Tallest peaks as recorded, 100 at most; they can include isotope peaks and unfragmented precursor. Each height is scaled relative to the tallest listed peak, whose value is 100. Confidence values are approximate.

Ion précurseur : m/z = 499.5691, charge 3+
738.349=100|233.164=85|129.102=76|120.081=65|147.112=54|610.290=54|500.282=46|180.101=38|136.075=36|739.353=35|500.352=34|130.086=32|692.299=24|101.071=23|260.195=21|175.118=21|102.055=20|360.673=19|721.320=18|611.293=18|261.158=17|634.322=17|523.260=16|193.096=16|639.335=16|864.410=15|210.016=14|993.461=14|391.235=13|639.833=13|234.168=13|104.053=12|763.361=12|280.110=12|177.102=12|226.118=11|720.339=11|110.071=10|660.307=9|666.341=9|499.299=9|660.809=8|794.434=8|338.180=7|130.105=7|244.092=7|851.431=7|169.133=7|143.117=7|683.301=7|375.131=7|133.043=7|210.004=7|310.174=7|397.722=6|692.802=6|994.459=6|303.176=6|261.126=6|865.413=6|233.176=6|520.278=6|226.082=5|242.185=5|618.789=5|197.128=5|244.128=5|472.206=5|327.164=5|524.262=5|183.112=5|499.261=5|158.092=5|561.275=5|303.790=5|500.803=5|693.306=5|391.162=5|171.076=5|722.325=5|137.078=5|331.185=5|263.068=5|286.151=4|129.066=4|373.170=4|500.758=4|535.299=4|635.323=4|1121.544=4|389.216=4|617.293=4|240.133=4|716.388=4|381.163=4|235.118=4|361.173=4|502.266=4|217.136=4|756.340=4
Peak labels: 129.102 (y(1)-H2O), 147.112 (y(1)), 130.086 (y(1)-NH3), 260.195 (y(2)), 102.055 (immonium E), 634.322 (y(5)), 864.410 (y(7)), 391.235 (y(3)), 104.053 (immonium M), 763.361 (y(6)), 130.105 (y(1)-H2O isotope), 683.301 (y(11)-H2O(2+)), 375.131 (internal NEM), 261.126 (b(2)), 865.413 (y(7) isotope), 520.278 (y(4)), 242.185 (y(2)-H2O), 618.789 (y(10)(2+)), 197.128 (b(2)-CH4SO), 561.275 (y(9)(2+)), 391.162 (internal M(ox)DK), 373.170 (internal DKE), 635.323 (y(5) isotope), 1121.544 (y(9)), 617.293 (y(5)-NH3), 502.266 (y(4)-H2O)
Interpretation: LM(ox)DKETENEMLK
Confidence: 0.99
Lower-ranked matches: n/a
Molecular formula: C61H105N15O24S2 | Share of listed intensity explained: 25% | Bond coverage: 9 of 11 | Protein match: Major antigen-like (LOC116302485, A0A6P8ILG1) | Protein positions: 129-140 | Measured neutral mass: 1495.685 Da | Stretches of unproven order: L1-M2, K4-E5

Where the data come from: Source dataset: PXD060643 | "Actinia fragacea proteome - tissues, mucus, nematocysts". The sample was prepared from Actinia fragacea. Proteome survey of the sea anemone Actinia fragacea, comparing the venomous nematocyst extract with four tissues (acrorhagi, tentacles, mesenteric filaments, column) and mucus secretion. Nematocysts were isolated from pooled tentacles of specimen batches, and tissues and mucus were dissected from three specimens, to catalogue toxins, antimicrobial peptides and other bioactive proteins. The protease used was trypsin. The fragmentation method was HCD, and the measurements were made on Q Exactive HF.